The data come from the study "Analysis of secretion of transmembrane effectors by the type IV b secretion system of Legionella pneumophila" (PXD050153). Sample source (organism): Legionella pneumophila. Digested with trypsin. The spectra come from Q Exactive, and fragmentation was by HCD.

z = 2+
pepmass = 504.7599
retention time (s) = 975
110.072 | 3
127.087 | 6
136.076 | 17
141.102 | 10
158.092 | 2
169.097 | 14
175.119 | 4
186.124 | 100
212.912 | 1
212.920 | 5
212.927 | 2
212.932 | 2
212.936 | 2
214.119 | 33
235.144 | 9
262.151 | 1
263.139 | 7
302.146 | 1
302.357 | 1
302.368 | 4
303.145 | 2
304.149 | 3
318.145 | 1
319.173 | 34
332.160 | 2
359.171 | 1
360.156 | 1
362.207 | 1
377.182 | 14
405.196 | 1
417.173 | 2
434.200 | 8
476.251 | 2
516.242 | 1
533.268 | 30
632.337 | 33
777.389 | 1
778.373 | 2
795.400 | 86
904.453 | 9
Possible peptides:
#1 NVYVVDGSR - 99%
Theoretical neutral mass: 1007.5036 Da | Mass error: +1.6 ppm | Matched intensity: 85% | Bonds covered: 7 of 8 | Precursor neutral mass: 1007.505 Da
Ion assignments: 136.076 = Y immonium, 158.092 = y1-17, 175.119 = y1, 186.124 = a2, 214.119 = b2, 235.144 = internal-VY-28, 262.151 = y2, 263.139 = internal-VY, 302.146 = y3-17, 319.173 = y3, 359.171 = b3-18, 360.156 = b3-17, 362.207 = internal-VYV, 377.182 = b3, 417.173 = y4-17, 434.200 = y4, 476.251 = b4, 516.242 = y5-17, 533.268 = y5, 632.337 = y6, 777.389 = y7-18, 778.373 = y7-17, 795.400 = y7